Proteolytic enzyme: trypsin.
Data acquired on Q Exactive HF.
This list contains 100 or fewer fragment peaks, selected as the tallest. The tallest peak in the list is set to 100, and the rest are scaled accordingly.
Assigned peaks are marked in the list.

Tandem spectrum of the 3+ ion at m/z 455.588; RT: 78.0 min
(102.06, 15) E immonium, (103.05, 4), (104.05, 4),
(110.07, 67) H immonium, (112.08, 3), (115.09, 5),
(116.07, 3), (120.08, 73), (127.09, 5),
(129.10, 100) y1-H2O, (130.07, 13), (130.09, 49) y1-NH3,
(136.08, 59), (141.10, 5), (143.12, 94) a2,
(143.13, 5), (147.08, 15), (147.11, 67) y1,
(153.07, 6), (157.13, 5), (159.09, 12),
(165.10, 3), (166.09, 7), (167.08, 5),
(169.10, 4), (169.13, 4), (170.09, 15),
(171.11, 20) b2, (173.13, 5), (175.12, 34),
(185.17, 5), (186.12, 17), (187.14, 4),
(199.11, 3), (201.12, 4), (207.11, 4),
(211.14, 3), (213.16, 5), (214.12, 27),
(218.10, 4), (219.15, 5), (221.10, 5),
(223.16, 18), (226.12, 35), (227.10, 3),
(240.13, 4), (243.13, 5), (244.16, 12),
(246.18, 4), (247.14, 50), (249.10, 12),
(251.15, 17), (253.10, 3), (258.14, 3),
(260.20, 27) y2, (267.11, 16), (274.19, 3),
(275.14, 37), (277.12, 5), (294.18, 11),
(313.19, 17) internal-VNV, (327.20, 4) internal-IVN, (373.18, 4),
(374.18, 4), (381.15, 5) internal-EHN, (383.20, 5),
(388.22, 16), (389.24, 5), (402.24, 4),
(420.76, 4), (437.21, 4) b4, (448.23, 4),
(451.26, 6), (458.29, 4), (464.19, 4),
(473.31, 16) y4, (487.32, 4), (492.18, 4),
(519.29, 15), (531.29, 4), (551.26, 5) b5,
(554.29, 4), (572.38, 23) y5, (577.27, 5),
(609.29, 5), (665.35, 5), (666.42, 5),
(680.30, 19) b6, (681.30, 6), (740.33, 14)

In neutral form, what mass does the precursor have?
Mass (neutral) 1363.742 Da, computed as (m/z − 1.00728) × 3.

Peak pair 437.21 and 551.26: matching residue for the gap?
The gap amounts to 114.05; the matching residue is asparagine (N) at residue mass 114.04.

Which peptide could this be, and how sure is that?
GIEHNEIVNVIK
P(correct): 99%